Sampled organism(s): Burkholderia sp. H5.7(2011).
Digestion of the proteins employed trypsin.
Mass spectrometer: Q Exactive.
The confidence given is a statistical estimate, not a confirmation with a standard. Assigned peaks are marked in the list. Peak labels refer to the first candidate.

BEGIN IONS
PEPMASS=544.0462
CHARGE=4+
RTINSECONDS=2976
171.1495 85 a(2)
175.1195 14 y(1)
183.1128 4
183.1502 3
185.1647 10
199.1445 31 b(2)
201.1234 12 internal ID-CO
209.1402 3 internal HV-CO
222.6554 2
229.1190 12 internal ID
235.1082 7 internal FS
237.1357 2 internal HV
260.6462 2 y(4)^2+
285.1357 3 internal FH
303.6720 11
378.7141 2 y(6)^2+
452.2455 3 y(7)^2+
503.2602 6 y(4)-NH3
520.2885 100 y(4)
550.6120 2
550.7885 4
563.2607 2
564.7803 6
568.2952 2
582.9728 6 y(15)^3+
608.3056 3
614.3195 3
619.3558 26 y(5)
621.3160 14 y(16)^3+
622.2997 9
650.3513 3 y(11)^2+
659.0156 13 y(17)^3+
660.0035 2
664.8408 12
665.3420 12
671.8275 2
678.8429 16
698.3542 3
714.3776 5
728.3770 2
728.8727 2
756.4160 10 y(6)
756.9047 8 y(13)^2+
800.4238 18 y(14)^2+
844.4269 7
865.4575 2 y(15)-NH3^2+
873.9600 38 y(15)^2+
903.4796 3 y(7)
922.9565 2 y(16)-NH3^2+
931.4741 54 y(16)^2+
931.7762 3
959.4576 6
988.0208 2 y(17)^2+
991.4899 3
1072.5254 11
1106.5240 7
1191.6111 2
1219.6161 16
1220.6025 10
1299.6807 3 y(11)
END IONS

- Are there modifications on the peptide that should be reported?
  None to report.

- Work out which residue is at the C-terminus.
  R (arginine).

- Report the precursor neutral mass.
  2172.156 Da, which is the difference m/z − 1.00728 multiplied by 4.

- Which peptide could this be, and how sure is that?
  #1 VVIDFSGRPGLEFHVPFTR, 99%

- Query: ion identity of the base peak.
  m/z 520.2885 is assigned as y(4), that is, the last 4 residues (PFTR), charge 1+.

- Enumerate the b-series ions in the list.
  b2.

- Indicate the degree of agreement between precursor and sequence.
  The calculated m/z comes out at 544.0443, for an error of +3.5 ppm.